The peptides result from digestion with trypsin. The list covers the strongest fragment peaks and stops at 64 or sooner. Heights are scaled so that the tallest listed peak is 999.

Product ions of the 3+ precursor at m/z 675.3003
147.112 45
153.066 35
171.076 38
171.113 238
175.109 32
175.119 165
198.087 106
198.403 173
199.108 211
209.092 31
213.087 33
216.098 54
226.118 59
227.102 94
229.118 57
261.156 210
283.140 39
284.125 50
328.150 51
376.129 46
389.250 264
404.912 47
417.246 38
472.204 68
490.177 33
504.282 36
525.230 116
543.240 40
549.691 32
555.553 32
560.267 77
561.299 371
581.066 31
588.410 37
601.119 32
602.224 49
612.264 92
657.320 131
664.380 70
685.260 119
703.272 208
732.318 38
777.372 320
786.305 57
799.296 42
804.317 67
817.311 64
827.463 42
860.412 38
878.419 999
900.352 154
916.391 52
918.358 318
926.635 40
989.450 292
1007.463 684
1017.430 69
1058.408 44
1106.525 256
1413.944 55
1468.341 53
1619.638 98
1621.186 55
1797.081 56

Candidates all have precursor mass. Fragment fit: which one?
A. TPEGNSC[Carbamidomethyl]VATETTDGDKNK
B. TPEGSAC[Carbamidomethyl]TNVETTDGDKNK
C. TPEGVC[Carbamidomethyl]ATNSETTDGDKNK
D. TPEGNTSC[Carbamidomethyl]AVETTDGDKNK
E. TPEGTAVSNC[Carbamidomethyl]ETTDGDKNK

B
b and y ions matched: 12 for A, 17 for B, 11 for C, 13 for D and 11 for E.

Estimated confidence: very high
Ion assignments: 147.112 -> y1 | 171.113 -> a2 | 198.087 -> internal-TN-H2O | 199.108 -> b2 | 209.092 -> internal-PE-H2O | 216.098 -> internal-TN | 227.102 -> internal-PE | 229.118 -> internal-VE | 261.156 -> y2 | 284.125 -> internal-PEG | 328.150 -> b3 | 376.129 -> internal-C[Carbamidomethyl]TN | 389.250 -> y3 | 472.204 -> b5 | 504.282 -> y4 | 525.230 -> b6-H2O | 543.240 -> b6 | 561.299 -> y5 | 602.224 -> internal-PEGSAC[Carbamidomethyl] | 685.260 -> b7-H2O | 703.272 -> b7 | 732.318 -> y13-H2O^2+ | 777.372 -> y7 | 786.305 -> b8-H2O | 804.317 -> b8 | 860.412 -> y8-H2O | 878.419 -> y8 | 900.352 -> b9-H2O | 918.358 -> b9 | 989.450 -> y9-H2O | 1007.463 -> y9 | 1017.430 -> b10 | 1106.525 -> y10